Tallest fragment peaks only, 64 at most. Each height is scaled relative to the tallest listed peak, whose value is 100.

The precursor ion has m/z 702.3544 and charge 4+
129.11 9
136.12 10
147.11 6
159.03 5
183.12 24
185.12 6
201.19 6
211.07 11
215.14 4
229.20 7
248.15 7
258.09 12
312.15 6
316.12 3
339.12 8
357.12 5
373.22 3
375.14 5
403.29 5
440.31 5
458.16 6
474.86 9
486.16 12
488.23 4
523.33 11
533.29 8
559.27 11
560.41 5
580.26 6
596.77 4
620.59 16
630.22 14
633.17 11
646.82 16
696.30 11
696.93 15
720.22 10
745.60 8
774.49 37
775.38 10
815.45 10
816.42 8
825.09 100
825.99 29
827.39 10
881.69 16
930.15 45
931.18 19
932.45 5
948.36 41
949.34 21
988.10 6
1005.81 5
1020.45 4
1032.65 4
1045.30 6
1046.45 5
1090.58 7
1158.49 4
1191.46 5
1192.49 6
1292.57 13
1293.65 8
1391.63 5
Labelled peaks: y1 (147.11); y2 (248.15); y4 (533.29); y9 (1090.58); y10 (1191.46); y11 (1292.57); y11(2+) (646.82); y12 (1391.63); y12(2+) (696.30); y13(2+) (745.60); y14(2+) (774.49); y15(2+) (825.09); y16(2+) (881.69); y17(2+) (930.15); y17(3+) (620.59); b3 (339.12); b4 (486.16); b5 (633.17); b6 (720.22); b8 (948.36); b8(2+) (474.86); b9 (1045.30); b9(2+) (523.33); b10 (1158.49); y1-H2O (129.11); a4 (458.16); y5-H2O or b11(2+) (630.22); b8 M+1 (949.34); y11 M+1 (1293.65)
Putative peptide: SNHFFSLDPITGVVTTAEELDRETK
Probability correct: 99%
Elemental formula: C123H192N32O43; Calculated monoisotopic mass: 2805.3821 Da; Species: Mus musculus; Order not fixed by the main ion series: S1-H3, L7-D8, A17-D21, R22-E23

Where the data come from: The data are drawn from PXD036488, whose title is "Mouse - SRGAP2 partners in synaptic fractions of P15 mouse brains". Sampled organism(s): Mus musculus. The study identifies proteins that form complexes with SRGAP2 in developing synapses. Conditions of this sample: strain: Swiss; material: brain synaptic membrane fraction; time: postnatal day 15; extract: co-immunoprecipitation, on-bead tryptic digest. Proteins were proteolysed with trypsin. Recorded with HCD fragmentation (instrument: Orbitrap Fusion). Fragments were measured at unit resolution, so match them within 0.5 m/z.